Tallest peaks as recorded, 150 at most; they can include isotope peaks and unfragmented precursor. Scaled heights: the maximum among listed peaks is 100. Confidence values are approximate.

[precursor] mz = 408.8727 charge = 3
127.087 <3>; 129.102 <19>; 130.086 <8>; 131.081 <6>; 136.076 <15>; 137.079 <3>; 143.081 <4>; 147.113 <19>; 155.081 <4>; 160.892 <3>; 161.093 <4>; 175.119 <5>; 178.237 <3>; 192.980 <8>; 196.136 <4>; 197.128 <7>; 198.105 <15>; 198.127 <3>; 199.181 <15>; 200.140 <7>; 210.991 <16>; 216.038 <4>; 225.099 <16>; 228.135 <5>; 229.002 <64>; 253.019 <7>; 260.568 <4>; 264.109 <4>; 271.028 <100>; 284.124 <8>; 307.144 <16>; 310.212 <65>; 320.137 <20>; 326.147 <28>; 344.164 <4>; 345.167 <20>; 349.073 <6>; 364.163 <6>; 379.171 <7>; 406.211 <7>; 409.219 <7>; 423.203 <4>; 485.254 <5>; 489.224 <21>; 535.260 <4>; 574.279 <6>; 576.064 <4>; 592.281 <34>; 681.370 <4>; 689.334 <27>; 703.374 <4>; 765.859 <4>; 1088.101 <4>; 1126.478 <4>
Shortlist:
1) SHTPIPGEVC(+57.02)K: 0.99
Formula: C52H85N15O17S; Calculated mass: 1223.5969 Da; Error: -0.5 ppm; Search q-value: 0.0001
Peak identities: 129.102 (y(1)-H2O); 130.086 (y(1)-NH3); 147.113 (y(1)); 225.099 (b(2)); 284.124 (int(PGE)); 307.144 (y(2)); 326.147 (b(3)); 345.167 (y(6)++); 406.211 (y(3)); 423.203 (b(4)); 535.260 (y(4)); 592.281 (y(5)); 689.334 (y(6))

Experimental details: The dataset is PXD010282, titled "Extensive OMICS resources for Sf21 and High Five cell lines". Species listed for the study: Spodoptera frugiperda and Trichoplusia ni. Experimental condition: strain: High Five; material: cells; extract: tryptic peptides, high pH reversed-phase prefractionated; method: MaxQuant Andromeda peak list, HCD FTMS. The protein sample was treated with trypsin for digestion. Fragment m/z values are singly charged equivalents where a charge could be assigned, and as recorded otherwise.